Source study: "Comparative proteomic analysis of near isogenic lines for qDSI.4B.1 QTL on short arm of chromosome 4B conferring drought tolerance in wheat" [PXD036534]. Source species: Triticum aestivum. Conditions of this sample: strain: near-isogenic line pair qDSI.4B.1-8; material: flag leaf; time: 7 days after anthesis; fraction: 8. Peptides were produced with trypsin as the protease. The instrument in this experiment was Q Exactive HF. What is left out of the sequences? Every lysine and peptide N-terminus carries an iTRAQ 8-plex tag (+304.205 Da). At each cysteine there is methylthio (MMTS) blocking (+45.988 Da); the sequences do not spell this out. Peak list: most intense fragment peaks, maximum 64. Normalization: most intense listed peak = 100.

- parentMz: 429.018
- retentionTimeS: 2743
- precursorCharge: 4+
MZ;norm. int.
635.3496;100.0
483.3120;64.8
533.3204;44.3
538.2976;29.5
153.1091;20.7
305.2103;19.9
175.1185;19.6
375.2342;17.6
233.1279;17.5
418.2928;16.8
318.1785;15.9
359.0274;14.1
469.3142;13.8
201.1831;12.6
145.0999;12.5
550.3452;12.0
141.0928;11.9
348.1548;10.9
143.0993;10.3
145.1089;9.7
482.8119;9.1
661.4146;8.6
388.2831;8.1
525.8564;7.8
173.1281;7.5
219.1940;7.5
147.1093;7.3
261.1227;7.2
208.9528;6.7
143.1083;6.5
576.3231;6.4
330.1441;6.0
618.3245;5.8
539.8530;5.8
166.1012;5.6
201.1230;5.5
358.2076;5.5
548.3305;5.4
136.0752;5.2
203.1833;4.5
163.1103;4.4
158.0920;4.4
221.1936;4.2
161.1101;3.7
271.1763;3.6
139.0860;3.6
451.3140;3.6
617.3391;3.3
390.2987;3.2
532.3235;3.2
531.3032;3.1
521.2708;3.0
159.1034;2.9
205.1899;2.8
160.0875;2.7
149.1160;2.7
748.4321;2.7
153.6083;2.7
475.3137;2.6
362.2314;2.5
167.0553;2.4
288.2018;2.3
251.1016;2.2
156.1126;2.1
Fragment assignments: y1 +R at 175.1185; y2 +I at 288.2018; y3 +S at 375.2342; y4 +Y at 538.2976; y5 +P at 635.3496; y5++ at 318.1785; y6 +L at 748.4321; b1 +I at 418.2928; b2 +D at 533.3204; b3++ +K at 483.3120; b4++ +L at 539.8530; y1-NH3 at 158.0920; y2-NH3 at 271.1763; y3-NH3 at 358.2076; y4-NH3 at 521.2708; y5-H2O at 617.3391; y5-NH3 at 618.3245; a1 at 390.2987; internal-SI-CO at 173.1281; internal-SI at 201.1230; internal-PY-CO at 233.1279; internal-YS at 251.1016; internal-PY at 261.1227; internal-PYS-H2O at 330.1441; internal-PYS at 348.1548; internal-DK at 548.3305; internal-DKL at 661.4146; imm. Y at 136.0752; intact tag at 305.2103
Proposed peptide: IDKLPYSIR (0.99)
Modifications: only the fixed ones | Chemical formula: C65[13C]14H133N19[15N]2O20 | Matched intensity: 65% | Backbone bonds with an ion: 8 of 8 | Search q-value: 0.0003 | Precursor neutral mass: 1712.043 Da